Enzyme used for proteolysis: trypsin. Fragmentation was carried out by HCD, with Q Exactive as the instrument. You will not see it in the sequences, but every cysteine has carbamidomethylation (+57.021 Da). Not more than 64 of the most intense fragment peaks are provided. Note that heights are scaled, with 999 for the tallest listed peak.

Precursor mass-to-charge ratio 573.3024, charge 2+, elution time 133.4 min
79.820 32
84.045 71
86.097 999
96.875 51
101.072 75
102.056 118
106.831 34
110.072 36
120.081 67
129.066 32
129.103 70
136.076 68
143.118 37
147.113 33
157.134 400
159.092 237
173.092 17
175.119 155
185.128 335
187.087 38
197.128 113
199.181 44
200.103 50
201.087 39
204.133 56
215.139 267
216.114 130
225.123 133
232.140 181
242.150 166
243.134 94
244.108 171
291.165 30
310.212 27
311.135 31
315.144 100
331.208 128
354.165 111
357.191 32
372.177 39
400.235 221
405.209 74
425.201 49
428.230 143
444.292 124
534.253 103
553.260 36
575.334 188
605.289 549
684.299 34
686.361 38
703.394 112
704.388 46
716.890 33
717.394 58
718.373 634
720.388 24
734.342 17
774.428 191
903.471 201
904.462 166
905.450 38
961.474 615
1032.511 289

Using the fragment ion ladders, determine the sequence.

The precursor's neutral mass is 1144.590 Da, given m/z 573.3024 and charge 2+.

y ladder from the C-terminus, baseline water + proton = 19.018:
y1 175.119: +156.101 = R
y3 405.209: +230.090 = a gap (could be E + T, or M + V, in either order)
y4 534.253: +129.044 = E
y5 605.289: +71.036 = A
y6 718.373: +113.084 = L/I
y8 961.474: +243.101 = a gap (could be D + Q, or E + N, or G + W, in either order)
y9 1032.511: +71.037 = A
Difference between MH+ and the last y ion: 113.09 = L/I

Reading from the N-terminal end, the b series starts at a proton (1.007):
b2 185.128: +184.121 = a gap (could be A + L/I, in either order)
b3 242.150: +57.022 = G
b4 428.230: +186.080 = W

The steps fix LAGWLAE[230.090 Da]R, where a mass stands for residues that they leave open. Read L as L or I.

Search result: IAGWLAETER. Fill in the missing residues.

- TE: calculated 230.090, observed 230.090
Peptide mass: 1144.588 Da (calculated).

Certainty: 99%
Annotated peaks:
| m/z | ion |
|---|---|
| 86.097 | Imm-L/I |
| 718.373 | y6 |
| 961.474 | y8 |
| 605.289 | y5 |
| 157.134 | a2 |
| 185.128 | b2 |
| 1032.511 | y9 |
| 159.092 | Imm-W |
| 400.235 | a4 |
| 244.108 | int(GW) |
| 242.150 | b3 |
| 175.119 | y1 |
| 428.230 | b4 |
| 216.114 | int(GW-CO) |
| 102.056 | Imm-E |
| 534.253 | y4 |
| 315.144 | int(AGW) |
| 101.072 | int(AG-CO) |
| 405.209 | y3 |
| 84.045 | Imm-E-H2O |
| 201.087 | int(AE) |
| 129.066 | int(AG) |
| 357.191 | int(GWL) |
| 173.092 | int(AE-CO) |
Looks chimeric with: ELEAQMLVGR (2+), giving y2 232.140, b2 243.134, y3 331.208, b3 372.177, y4 444.292, y5 575.334, y6 703.394, y7 774.428, y8 903.471